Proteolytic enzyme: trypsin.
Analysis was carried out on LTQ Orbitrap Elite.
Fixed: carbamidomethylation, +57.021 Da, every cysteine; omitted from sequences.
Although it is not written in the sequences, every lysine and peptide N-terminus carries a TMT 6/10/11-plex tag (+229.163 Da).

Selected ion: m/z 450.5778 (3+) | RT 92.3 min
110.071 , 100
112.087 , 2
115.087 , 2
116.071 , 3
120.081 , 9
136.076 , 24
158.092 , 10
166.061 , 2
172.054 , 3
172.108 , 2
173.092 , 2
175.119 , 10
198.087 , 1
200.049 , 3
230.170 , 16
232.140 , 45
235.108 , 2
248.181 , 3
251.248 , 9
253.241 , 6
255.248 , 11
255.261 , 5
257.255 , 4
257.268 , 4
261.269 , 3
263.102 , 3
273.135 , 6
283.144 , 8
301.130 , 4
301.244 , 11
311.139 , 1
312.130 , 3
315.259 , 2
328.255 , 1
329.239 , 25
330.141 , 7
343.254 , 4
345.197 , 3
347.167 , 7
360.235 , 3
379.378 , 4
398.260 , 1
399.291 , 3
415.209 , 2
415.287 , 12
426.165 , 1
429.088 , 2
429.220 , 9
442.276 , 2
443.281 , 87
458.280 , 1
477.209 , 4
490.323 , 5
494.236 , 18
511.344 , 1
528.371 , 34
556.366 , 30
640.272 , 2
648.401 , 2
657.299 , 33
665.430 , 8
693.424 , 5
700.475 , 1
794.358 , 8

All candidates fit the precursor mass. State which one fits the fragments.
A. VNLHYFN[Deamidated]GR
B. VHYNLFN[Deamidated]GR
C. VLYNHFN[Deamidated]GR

A fits best.

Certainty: 0.99
Identified fragments: 110.07 imm(H) | 112.09 imm(R-NH3) | 120.08 imm(F) | 136.08 imm(Y) | 158.09 y1-NH3 | 175.12 y1 | 230.17 whole tag | 232.14 y2 | 235.11 int FN[Deamidated]-CO | 263.10 int FN[Deamidated] | 273.14 int HY-CO | 283.14 int YF-CO | 301.13 int HY | 301.24 a1 | 311.14 int YF | 329.24 b1 | 330.14 y3-NH3 | 347.17 y3 | 415.29 a2 | 426.17 int YFN[Deamidated] | 443.28 b2 | 477.21 y4-NH3 | 494.24 y4 | 528.37 a3 | 556.37 b3 | 640.27 y5-NH3 | 657.30 y5 | 665.43 a4 | 693.42 b4 | 794.36 y6